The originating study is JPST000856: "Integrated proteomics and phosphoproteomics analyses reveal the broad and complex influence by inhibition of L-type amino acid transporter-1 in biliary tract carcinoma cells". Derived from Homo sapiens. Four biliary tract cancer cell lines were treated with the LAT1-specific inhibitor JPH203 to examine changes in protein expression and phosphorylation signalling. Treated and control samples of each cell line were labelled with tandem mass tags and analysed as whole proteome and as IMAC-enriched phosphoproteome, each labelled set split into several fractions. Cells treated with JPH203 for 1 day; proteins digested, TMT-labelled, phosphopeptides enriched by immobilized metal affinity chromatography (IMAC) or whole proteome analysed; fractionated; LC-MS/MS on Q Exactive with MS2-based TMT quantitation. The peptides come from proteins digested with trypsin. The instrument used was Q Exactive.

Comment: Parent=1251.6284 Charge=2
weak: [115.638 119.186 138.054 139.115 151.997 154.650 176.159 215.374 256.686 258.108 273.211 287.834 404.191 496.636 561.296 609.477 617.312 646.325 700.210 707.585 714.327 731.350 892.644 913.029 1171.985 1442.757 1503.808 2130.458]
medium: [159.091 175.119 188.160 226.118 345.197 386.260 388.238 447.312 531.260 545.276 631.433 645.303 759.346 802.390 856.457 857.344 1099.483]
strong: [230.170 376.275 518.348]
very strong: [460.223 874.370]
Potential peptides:
* (+229.16)-DDANNDPQWSEEQLIAAK(+229.16) (99%)
Monoisotopic mass: 2501.2440 Da
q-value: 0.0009
Annotated peaks: b6 at 874.37, b2 at 460.22, cleaved tag at 230.17, y3 at 518.35, y1 at 376.28, y2 at 447.31, b5 at 759.35, b1 at 345.20, int PQ at 226.12, b4 at 645.30, b8 at 1099.48, b6-17 at 857.34, y4 at 631.43, Imm-W at 159.09, b3 at 531.26, a5 at 731.35, a4 at 617.31, int EQ at 258.11